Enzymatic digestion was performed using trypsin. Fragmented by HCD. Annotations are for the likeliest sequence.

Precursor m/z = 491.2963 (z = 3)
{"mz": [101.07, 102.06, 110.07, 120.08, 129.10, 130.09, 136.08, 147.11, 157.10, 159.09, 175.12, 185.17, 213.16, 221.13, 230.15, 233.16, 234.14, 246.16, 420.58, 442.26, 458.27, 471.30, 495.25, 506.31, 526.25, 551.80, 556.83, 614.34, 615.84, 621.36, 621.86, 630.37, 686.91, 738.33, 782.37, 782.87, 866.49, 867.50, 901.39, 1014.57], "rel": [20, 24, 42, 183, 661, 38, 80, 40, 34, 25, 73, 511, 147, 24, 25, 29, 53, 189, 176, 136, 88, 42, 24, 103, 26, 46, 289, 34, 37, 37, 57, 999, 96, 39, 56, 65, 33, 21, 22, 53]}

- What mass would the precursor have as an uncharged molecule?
  In daltons, 1470.867, from (m/z − 1.00728) × 3.

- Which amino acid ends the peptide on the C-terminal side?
  Residue: arginine (R).

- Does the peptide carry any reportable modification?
  The answer is no.

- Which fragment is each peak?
  175.12: y1 +R
246.16: y2 +A
442.26: y8^2
506.31: y9^2 +K
556.83: y10^2 +T
630.37: y11^2 +F
420.58: y11^3
686.91: y12^2 +I
458.27: y12^3
213.16: b2 +VI
471.30: b8^2
866.49: y8-NH3
621.36: y11-H2O^2
621.86: y11-NH3^2
185.17: a2
129.10: int. GV-CO
157.10: int. GV
230.15: int. TK
102.06: E immonium
120.08: F immonium

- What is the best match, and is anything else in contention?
  VIFTKPVRGVEAR [very high]